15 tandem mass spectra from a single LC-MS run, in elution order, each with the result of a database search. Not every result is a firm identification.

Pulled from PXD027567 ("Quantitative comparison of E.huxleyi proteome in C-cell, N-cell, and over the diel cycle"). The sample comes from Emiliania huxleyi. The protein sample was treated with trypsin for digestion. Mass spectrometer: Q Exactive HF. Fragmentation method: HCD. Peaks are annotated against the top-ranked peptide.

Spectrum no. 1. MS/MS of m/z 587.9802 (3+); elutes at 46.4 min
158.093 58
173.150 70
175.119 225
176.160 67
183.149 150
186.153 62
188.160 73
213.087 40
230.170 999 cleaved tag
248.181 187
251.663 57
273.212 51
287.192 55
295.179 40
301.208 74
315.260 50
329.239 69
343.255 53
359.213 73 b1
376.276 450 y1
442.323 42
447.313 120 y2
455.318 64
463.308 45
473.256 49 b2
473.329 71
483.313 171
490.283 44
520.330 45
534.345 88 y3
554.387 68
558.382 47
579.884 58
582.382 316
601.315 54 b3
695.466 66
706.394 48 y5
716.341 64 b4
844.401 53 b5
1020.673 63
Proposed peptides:
* [TMT6plex]-ENQDQPLGDSAK[TMT6plex] picked at isotope +2, 0.99
Molecular formula: C68[13C]8H124N18[15N]2O27
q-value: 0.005

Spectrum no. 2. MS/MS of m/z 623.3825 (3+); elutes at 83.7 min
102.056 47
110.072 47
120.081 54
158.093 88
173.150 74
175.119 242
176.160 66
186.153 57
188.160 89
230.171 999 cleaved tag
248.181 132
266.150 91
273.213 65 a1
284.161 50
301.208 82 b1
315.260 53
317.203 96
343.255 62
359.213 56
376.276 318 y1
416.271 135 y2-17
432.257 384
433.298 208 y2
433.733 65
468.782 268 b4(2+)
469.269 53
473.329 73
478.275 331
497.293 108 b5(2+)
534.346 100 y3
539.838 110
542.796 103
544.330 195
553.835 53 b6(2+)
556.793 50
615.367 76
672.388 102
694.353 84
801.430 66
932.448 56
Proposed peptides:
* [TMT6plex]-AK[TMT6plex]YDGIVQTGK[TMT6plex] picked at isotope +1, 0.99
Molecular formula: C76[13C]12H146N17[15N]3O23
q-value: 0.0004

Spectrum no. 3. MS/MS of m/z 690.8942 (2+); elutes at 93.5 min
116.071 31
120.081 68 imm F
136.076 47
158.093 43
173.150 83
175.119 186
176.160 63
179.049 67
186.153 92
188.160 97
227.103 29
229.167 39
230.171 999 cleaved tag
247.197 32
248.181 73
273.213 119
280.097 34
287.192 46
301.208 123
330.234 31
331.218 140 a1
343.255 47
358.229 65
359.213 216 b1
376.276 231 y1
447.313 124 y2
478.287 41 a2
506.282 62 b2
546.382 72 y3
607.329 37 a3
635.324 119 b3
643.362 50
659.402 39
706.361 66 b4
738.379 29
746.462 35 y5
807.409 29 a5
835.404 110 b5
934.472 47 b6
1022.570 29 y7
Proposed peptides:
* [TMT6plex]-EFEAEVAK[TMT6plex], 0.99
Molecular formula: C57[13C]8H103N11[15N]2O19
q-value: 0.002

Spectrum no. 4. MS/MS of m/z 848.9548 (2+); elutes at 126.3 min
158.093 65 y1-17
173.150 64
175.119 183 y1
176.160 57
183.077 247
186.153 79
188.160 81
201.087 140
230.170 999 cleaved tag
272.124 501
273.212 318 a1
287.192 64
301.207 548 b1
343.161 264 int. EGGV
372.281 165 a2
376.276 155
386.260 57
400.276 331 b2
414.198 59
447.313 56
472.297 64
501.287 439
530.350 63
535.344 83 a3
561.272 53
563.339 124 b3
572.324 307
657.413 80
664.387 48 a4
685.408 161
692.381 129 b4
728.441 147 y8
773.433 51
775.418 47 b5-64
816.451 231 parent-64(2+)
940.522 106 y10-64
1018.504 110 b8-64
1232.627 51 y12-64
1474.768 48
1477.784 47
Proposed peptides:
* [TMT6plex]-AVYEM[Oxidation]EGGVLAGVR picked at isotope +1, 0.85
* something else, 0.15
Molecular formula: C71[13C]4H123N18[15N]O23S
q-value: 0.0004

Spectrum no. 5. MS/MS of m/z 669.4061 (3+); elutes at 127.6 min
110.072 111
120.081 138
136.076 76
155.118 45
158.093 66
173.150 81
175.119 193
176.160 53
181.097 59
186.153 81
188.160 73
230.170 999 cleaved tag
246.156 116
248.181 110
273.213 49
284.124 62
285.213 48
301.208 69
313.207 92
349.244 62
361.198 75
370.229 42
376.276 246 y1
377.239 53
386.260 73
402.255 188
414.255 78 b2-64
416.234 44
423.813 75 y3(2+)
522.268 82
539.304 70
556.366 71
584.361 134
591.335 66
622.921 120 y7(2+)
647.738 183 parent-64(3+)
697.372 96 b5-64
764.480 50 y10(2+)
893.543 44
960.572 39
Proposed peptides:
* [TMT6plex]-M[Oxidation]TPADLGVEIK[TMT6plex]K[TMT6plex] picked at isotope +1, 0.60
* something else, 0.40

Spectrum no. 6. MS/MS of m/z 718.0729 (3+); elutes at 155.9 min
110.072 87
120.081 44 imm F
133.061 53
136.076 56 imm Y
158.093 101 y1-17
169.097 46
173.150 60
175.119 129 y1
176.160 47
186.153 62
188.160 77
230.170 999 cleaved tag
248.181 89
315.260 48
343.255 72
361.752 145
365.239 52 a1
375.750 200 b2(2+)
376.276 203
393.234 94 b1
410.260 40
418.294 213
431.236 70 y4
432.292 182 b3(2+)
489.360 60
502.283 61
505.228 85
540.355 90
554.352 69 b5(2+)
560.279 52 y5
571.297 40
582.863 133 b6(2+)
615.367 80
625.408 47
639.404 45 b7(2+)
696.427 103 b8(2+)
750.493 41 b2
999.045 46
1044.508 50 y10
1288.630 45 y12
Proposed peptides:
* [TMT6plex]-YK[TMT6plex]LPFGLNAEEQAGR picked at isotope +1, 0.99
Molecular formula: C92[13C]8H157N23[15N]2O27
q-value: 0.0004

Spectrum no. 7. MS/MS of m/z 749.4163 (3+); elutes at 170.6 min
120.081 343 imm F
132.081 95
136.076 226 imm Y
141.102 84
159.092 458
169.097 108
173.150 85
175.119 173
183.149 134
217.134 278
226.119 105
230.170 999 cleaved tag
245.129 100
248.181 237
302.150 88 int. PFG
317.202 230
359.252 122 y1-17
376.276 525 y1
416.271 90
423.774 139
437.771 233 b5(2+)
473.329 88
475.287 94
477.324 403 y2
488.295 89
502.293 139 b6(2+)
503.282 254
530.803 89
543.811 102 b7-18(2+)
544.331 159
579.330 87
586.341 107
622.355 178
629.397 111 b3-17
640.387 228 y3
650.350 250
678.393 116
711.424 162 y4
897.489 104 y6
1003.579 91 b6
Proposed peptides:
* [TMT6plex]-RLFVEETPFGEAYTK[TMT6plex] picked at isotope +1, 0.99
Molecular formula: C99[13C]8H163N21[15N]2O29
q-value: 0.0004

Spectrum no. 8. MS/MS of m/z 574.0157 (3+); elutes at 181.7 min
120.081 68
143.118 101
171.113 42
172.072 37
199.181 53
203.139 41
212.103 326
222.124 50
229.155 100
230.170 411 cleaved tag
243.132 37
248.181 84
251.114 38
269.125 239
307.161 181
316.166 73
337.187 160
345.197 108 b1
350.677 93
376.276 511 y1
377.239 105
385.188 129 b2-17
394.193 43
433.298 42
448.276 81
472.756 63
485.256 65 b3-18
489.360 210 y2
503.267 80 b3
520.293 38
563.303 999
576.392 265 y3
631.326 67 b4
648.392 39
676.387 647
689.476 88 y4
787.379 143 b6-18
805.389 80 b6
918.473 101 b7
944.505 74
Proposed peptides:
* [TMT6plex]-N[Deamidated]GTQSSLLLSLK[TMT6plex], 0.99
Molecular formula: C70[13C]8H136N16[15N]2O24
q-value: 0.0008

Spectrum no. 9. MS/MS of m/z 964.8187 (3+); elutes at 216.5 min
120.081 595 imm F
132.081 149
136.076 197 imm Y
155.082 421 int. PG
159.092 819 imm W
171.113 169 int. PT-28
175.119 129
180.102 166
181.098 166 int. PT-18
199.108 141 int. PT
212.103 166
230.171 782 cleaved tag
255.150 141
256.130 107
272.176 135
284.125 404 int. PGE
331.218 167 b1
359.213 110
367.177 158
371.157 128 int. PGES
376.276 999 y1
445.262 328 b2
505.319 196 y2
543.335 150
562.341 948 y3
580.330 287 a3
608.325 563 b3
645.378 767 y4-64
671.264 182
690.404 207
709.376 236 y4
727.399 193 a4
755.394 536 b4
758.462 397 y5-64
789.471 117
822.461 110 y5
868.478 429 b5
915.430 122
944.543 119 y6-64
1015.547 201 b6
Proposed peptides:
* [TMT6plex]-TNYFIFPGESGQDPTWLM[Oxidation]GEK[TMT6plex] picked at isotope +1, 0.99
Molecular formula: C127[13C]8H197N27[15N]2O39S
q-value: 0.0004

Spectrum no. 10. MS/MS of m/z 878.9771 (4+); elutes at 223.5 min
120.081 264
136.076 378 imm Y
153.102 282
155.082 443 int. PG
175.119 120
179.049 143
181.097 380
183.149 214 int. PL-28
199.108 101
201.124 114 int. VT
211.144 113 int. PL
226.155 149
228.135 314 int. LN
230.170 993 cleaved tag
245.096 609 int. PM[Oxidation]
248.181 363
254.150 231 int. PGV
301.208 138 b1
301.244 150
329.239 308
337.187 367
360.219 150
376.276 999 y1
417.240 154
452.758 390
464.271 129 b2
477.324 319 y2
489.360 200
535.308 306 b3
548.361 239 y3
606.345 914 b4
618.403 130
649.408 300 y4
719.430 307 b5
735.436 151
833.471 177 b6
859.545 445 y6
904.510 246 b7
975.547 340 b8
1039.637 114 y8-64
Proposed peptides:
* [TMT6plex]-AYAALNAAPGVTVADDLSSNLYPM[Oxidation]PLTATK[TMT6plex] picked at isotope +3, 0.75
* [TMT6plex]-AYAALNAAP[Oxidation]GVTVADDLSSNLYPMPLTATK[TMT6plex] picked at isotope +3, 0.15
Positional isomers that this scan does not fully resolve.

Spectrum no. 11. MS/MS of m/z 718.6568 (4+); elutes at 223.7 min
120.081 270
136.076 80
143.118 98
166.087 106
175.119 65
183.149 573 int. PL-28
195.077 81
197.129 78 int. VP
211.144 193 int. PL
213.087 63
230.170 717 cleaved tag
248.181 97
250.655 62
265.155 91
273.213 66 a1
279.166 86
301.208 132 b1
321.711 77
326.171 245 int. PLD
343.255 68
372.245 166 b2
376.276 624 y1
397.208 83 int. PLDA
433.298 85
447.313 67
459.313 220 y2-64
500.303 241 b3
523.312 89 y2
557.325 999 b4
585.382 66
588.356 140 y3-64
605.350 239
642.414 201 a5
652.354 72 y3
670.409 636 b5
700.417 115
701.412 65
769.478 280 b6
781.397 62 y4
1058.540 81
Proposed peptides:
* [TMT6plex]-AAQGIVPLPLDATQTASLIEEM[Oxidation]K[TMT6plex] picked at isotope +1, 0.90
Molecular formula: C121[13C]8H218N28[15N]2O40S
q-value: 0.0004

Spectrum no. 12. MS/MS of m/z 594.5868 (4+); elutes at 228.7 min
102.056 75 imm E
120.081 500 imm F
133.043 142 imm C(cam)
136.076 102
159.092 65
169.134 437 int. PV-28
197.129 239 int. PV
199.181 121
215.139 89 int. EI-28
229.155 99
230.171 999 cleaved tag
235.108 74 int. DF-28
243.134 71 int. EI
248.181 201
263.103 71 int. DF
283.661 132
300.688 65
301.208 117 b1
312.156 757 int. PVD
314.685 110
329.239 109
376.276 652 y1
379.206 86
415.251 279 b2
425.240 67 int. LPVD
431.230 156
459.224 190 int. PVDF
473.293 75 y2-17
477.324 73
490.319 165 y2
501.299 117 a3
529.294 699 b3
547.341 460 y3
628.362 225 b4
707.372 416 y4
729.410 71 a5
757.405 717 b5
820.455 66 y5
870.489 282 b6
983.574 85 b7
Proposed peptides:
* [TMT6plex]-ANNVEIILPVDFIC[Carbamidomethyl]GNK[TMT6plex] picked at isotope +1, 0.99
Molecular formula: C101[13C]8H178N24[15N]2O30S
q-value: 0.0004

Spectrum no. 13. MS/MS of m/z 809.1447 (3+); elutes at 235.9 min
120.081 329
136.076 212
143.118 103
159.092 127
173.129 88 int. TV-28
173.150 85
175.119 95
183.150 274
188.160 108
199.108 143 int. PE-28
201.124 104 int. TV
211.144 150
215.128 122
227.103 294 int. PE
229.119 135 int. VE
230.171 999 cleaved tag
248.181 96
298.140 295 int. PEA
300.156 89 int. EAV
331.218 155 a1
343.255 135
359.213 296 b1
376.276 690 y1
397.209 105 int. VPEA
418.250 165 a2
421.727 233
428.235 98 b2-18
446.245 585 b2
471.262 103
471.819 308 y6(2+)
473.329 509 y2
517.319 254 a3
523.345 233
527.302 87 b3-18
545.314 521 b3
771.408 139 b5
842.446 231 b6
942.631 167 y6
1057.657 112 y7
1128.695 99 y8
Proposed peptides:
* [TMT6plex]-ESVPEAVELLADTVLRPK[TMT6plex] picked at isotope +1, 0.99
Molecular formula: C103[13C]8H188N24[15N]2O33
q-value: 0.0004

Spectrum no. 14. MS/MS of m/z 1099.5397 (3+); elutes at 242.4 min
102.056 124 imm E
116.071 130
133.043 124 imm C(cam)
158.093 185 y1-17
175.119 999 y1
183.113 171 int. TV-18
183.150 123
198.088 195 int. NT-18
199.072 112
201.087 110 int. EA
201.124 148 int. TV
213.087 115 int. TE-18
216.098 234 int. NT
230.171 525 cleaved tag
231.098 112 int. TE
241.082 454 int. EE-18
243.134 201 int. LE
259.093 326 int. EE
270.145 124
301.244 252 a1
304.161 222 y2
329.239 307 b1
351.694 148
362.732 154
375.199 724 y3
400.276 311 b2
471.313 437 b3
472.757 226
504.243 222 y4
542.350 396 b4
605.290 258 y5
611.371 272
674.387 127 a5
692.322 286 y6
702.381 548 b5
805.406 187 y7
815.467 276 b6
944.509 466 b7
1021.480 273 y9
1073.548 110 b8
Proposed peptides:
* [TMT6plex]-VAAAC[Carbamidomethyl]LEEEC[Carbamidomethyl]SVNTVEGLISELSTEAER picked at isotope +1, 0.98
Molecular formula: C133[13C]4H228N35[15N]O53S2
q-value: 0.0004

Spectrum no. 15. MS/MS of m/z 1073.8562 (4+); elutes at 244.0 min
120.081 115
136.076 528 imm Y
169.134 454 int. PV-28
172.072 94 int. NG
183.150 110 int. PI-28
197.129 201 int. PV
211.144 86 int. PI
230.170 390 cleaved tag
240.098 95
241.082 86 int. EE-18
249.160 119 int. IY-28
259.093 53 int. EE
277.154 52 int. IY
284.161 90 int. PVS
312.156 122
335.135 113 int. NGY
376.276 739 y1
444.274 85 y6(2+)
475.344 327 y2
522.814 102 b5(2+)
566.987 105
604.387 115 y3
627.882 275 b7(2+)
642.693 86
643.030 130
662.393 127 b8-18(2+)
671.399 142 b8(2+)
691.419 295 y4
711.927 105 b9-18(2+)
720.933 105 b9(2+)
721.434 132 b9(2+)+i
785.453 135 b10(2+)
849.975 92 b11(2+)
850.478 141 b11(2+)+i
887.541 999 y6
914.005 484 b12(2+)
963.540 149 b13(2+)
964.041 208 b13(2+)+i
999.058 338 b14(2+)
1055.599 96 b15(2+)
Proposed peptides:
* [TMT6plex]-QK[TMT6plex]QNSPISVEEQVAIIYAGINGYLDTIPVSEVK[TMT6plex] picked at isotope +2, 0.85
* something else, 0.15
Molecular formula: C185[13C]12H320N43[15N]3O59
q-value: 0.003